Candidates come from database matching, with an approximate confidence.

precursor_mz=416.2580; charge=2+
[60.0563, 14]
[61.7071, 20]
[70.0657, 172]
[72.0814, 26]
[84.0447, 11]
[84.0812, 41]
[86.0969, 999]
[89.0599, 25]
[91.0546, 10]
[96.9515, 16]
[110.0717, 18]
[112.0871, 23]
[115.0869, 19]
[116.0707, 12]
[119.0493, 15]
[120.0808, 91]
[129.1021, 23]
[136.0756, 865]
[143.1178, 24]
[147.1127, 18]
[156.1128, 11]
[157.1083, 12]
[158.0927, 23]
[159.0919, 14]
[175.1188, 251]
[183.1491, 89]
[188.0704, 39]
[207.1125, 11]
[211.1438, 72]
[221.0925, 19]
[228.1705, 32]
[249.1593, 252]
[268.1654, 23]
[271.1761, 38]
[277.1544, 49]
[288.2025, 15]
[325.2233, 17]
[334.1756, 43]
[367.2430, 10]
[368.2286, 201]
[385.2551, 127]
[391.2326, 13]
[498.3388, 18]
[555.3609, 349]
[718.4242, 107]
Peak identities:
175.1188,y1 +R
288.2025,y2 +L
385.2551,y3 +P
498.3388,y4 +L
555.3609,y5 +G
718.4242,y6 +Y
277.1544,b2 +LY
334.1756,b3 +G
157.1083,y1-H2O
158.0927,y1-NH3
271.1761,y2-NH3
367.2430,y3-H2O
368.2286,y3-NH3
249.1593,a2
183.1491,internal LP-CO
211.1438,internal LP
221.0925,internal YG
268.1654,internal GLP
70.0657,Imm-P
86.0969,Imm-L/I
112.0871,Imm-R-NH3
136.0756,Imm-Y
Ranked matches:
#1 LYGLPLR (moderate, 80%)
#2 LYGLPIR (very weak, 15%)
The sequence fits with Ile and with Leu.
Precursor neutral mass: 830.501 Da

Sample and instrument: The sample was digested using trypsin. The peptide ions were fragmented by HCD.